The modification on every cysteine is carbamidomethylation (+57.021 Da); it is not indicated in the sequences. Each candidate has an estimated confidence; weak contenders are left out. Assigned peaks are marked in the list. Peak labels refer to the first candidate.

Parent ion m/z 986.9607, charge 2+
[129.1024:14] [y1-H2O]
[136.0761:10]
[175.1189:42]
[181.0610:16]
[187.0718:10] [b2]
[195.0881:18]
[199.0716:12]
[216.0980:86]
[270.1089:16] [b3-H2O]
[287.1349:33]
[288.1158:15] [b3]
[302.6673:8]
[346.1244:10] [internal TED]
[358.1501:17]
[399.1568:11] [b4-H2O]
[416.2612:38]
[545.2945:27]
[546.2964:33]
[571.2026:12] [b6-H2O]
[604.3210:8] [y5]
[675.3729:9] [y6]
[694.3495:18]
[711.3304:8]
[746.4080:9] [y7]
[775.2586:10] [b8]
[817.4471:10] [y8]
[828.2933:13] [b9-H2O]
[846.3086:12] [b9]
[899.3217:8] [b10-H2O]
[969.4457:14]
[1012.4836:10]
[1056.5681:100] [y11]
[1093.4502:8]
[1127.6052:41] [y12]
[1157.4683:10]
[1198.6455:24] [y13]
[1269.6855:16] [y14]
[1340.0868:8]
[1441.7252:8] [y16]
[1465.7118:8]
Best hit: DATEDGDAAAPAAAAAEEAKK (very strong, 99%)
Modified residues: none; Formula: C80H129N23O35; Monoisotopic mass: 1971.9021 Da; Explained intensity: 46%; Measured neutral mass: 1971.907 Da; Stretches of unproven order: D1-A2, E4-D5, G6-D7, P11-A13, E17-K21

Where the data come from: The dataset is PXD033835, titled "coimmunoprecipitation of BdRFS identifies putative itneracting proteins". Sample from Brachypodium distachyon. Sample conditions: material: leaf; health: healthy; extract: co-immunoprecipitation eluate, in-gel trypsin digest. The digestion used trypsin. Setup: Q Exactive HF, HCD.